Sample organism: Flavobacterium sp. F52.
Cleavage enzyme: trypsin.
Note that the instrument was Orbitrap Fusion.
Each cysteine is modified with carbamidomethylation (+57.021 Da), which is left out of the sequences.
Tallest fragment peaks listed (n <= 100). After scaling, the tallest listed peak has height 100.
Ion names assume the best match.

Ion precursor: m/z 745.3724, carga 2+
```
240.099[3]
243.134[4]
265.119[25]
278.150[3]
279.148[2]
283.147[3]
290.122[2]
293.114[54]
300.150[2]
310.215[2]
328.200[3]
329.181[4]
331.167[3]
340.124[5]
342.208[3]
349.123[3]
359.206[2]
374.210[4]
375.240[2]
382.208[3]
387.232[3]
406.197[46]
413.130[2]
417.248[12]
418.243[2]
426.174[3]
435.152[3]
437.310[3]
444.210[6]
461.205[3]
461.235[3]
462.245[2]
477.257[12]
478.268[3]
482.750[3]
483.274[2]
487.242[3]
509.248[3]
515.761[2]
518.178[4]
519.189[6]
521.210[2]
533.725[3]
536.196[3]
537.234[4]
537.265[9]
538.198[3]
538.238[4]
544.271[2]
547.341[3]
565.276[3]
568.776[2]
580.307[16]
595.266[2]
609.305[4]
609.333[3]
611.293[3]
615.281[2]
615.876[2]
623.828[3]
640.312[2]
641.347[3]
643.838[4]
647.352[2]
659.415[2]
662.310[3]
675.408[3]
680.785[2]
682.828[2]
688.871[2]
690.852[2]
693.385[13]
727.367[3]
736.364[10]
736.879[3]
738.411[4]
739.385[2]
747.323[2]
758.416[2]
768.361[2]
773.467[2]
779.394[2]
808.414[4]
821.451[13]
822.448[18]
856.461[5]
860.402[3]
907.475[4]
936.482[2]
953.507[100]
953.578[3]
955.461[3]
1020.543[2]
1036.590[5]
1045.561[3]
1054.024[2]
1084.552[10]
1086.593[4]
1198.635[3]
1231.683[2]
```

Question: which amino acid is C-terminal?
That is lysine (K).

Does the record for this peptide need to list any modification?
Modifications to report: none.

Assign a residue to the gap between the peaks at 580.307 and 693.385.
The difference is 113.078, which corresponds to leucine or isoleucine (L/I), residue mass 113.084.

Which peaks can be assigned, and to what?
417.248 = y4, 580.307 = y5 +Y, 693.385 = y6 +I, 856.461 = y7 +Y, 953.507 = y8 +P, 477.257 = y8^2, 1084.552 = y9 +M, 293.114 = b2 +YE, 406.197 = b3 +L, 537.234 = b4 +M, 328.200 = y3-H2O, 329.181 = y3-NH3, 936.482 = y8-NH3, 265.119 = a2, 736.364 = parent-H2O^2, 243.134 = internal-EL, 374.210 = internal-PYI

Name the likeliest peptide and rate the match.
YELMPYIYAQAK (very strong, 99%)

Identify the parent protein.
Alpha-D-xyloside xylohydrolase (SAMN02927916_1097, A0ABY0LD85, Flavobacterium anhuiense), residues 625 to 636; the same sequence is also encoded elsewhere (other genes: 2).

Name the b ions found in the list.
b2, b3 and b4.

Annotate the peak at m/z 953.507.
For m/z 953.507, the assignment is y8: the last 8 residues (PYIYAQAK), charge 1+.